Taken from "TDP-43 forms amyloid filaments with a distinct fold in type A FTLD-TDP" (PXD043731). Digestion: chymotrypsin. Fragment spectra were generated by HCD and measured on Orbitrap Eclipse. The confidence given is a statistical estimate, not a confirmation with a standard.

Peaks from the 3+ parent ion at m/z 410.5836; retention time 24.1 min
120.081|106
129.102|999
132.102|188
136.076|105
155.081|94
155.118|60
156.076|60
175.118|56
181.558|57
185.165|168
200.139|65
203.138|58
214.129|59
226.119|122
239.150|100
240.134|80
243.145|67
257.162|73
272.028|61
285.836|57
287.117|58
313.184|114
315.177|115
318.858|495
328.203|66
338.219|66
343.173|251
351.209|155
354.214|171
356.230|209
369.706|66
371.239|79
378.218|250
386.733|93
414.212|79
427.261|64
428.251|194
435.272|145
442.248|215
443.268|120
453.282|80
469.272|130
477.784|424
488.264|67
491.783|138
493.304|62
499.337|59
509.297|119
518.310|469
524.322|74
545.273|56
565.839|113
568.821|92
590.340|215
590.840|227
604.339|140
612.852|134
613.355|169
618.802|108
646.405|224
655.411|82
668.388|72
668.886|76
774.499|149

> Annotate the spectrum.
y4: 518.310
y5: 646.405
a2: 185.165
y6: 774.499
y7-NH3²⁺: 443.268
y8²⁺: 509.297
y9²⁺: 565.839
imm F: 120.081
b9-NH3²⁺: 524.322

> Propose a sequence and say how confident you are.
{"VIDQKKPVRF": "99%"}

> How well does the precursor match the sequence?
m/z calculated: 410.5837. Resulting error: -0.2 ppm.

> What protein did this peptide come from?
Obg-like ATPase 1 (OLA1, Q9NTK5), residues 193 to 202.

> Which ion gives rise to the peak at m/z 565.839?
The ion y9²⁺ accounts for m/z 565.839: the last 9 residues (IDQKKPVRF), charge 2+.

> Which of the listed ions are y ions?
y4, y5, y6, y8 and y9.